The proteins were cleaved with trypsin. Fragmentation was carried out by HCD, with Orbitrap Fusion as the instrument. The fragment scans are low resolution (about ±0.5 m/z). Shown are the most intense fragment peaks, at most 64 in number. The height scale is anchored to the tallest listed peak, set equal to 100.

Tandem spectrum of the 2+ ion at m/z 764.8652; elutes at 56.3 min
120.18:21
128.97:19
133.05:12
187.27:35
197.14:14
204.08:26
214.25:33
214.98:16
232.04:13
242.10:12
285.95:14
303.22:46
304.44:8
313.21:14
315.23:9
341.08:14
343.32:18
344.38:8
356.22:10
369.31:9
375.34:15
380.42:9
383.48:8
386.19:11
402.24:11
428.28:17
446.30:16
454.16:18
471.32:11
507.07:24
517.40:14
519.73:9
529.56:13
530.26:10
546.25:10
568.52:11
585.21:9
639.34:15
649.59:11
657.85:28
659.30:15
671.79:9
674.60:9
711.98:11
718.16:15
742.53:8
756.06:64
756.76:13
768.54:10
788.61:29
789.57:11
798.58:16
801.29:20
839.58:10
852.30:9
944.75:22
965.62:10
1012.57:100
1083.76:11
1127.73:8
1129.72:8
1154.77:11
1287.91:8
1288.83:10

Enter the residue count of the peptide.
The peptide has 14 residues.

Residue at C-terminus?
R (arginine).

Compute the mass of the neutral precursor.
1527.716 Da; that is (m/z − 1.00728) times 2.

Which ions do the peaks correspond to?
343.32 → y3
529.56 → y4
1012.57 → y9
507.07 → y9^2
1083.76 → y10
1154.77 → y11
657.85 → y12^2
375.34 → b3
446.30 → b4
517.40 → b5
197.14 → b2-H2O
428.28 → b4-H2O
187.27 → a2
756.06 → precursor-H2O^2

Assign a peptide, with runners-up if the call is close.
1. TLC[Carbamidomethyl]AAPDAAEWPAR - 0.99

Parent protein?
TIGR02301 family protein (BK022_26150, A0A1S1P3M8), residues 74 to 87; number of other genes with the same peptide: 1.

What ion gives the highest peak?
It is y9 at m/z 1012.57: the last 9 residues (PDAAEWPAR), charge 1+.